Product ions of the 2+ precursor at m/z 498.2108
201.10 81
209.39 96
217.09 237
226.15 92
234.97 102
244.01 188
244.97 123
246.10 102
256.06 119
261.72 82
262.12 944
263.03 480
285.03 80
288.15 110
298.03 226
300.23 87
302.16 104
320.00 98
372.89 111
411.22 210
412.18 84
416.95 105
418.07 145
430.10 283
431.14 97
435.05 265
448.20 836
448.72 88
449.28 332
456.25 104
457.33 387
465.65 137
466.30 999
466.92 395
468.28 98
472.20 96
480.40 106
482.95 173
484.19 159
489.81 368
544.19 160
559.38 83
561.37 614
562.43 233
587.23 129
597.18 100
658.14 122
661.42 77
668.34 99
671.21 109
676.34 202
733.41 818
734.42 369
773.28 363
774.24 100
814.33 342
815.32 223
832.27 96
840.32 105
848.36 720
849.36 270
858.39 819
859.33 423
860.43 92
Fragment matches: [(262.12, "y(2)"), (448.20, "y(3)"), (733.41, "y(6)"), (848.36, "y(7)"), (561.37, "y(4)"), (734.42, "y(6) M+1"), (435.05, "b(4)"), (562.43, "y(4) M+1"), (676.34, "y(5)"), (302.16, "b(3)-H2O"), (320.00, "b(3)")]
ID: M(ox)DGDLWDK (prob. 99%)
Formula: C42H62N10O16S
Calculated mass: 994.4066 Da
Precursor mass error: +0.5 ppm
Explained intensity: 33%
Cleavages seen: 6 of 7
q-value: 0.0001
From protein: Clathrin heavy chain 2 (CHC2, Q0WLB5)
Protein's organism: Arabidopsis thaliana
Precursor neutral mass: 994.407 Da

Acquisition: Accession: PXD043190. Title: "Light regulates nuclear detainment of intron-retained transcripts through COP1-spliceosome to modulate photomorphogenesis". Derived from Arabidopsis thaliana. Conditions of this sample: genotype: DCS5 overexpression (YFP tag); treatment: immunoprecipitation bait DCS5 (YFP tag). Peptides were produced with trypsin as the protease. Mass spectrometer: Orbitrap Fusion. Fragmentation method: HCD. Low-resolution MS/MS; allow 0.5 m/z on fragment masses.